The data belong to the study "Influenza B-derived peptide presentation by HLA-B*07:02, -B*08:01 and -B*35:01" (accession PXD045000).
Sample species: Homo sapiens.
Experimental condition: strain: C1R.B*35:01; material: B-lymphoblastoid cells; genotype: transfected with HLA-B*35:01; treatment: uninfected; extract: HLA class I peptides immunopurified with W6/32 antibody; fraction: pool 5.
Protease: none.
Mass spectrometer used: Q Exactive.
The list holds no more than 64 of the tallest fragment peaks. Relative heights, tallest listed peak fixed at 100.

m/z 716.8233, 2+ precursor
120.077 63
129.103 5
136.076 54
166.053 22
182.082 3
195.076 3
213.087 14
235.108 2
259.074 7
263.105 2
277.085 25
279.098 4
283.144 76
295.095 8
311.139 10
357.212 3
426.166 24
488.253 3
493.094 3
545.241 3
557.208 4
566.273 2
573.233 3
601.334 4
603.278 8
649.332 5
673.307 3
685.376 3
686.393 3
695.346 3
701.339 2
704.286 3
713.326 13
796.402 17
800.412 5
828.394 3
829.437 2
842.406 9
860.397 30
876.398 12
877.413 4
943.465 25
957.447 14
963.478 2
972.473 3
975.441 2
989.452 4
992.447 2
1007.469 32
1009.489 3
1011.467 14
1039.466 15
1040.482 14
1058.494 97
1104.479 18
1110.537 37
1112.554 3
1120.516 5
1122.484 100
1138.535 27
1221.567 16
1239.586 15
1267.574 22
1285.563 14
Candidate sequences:
1. FYDFFRYVEM(ox) (99%)
Elemental formula: C70H89N13O18S
Calculated monoisotopic mass: 1431.6169 Da
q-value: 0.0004
Protein: Calcium-binding protein 39 (CAB39, Q9Y376)
Protein positions: 166-175
Order not shown by the fragments: none
Assignments: 166.053: y1 | 295.095: y2 | 713.326: y5 | 860.397: y6 | 1007.469: y7 | 1122.484: y8 | 1285.563: y9 | 311.139: b2 | 426.166: b3 | 573.233: b4 | 876.398: b6 | 1039.466: b7 | 1138.535: b8 | 1267.574: b9 | 277.085: y2-H2O | 649.332: y5-CH4SO | 796.402: y6-CH4SO | 943.465: y7-CH4SO | 989.452: y7-H2O | 1058.494: y8-CH4SO | 1104.479: y8-H2O | 1120.516: b8-H2O | 283.144: a2 | 545.241: a4 | 1011.467: a7 | 1110.537: a8 | 1239.586: a9 | 235.108: int(DF-CO) | 263.105: int(DF) | 279.098: int(YD) | 566.273: int(DFFR) | 136.076: imm Y